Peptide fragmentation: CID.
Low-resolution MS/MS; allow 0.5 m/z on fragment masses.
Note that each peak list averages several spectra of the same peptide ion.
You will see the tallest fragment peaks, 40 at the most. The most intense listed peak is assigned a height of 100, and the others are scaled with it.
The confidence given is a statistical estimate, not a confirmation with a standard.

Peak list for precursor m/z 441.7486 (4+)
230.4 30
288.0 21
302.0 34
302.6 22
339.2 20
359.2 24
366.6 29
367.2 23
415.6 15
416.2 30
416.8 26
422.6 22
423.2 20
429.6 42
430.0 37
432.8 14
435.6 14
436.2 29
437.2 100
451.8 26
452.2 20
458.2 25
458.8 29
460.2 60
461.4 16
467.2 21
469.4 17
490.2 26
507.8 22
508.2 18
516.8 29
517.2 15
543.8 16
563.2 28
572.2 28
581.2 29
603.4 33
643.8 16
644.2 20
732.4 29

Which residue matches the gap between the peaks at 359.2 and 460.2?
Here the gap is 101.0, a match for threonine (T) with its residue mass of 101.0.

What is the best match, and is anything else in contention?
KYTPLEVAMATVTALR - 0.99

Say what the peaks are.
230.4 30 n/a
288.0 21 n/a
302.0 34 b5++
302.6 22 n/a
339.2 20 n/a
359.2 24 y3
366.6 29 n/a
367.2 23 n/a
415.6 15 n/a
416.2 30 b7++
416.8 26 n/a
422.6 22 n/a
423.2 20 n/a
429.6 42 n/a
430.0 37 n/a
432.8 14 n/a
435.6 14 n/a
436.2 29 n/a
437.2 100 p-H2O++++
451.8 26 b8++
452.2 20 n/a
458.2 25 n/a
458.8 29 n/a
460.2 60 y4
461.4 16 y4 13C
467.2 21 y9++
469.4 17 n/a
490.2 26 b4
507.8 22 n/a
508.2 18 n/a
516.8 29 y10++
517.2 15 n/a
543.8 16 b10-H2O++
563.2 28 n/a
572.2 28 n/a
581.2 29 y11++
603.4 33 b11++ or b5
643.8 16 n/a
644.2 20 n/a
732.4 29 b6

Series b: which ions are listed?
b4, b5, b6, b7 and b8.

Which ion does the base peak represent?
Peak at m/z 437.2, assigned p-H2O++++: the whole peptide after loss of water.

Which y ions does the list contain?
y3, y4, y9, y10 and y11.

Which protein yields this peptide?
Fructose-bisphosphate aldolase B (aldob, Q8JH71), residues 243 to 258.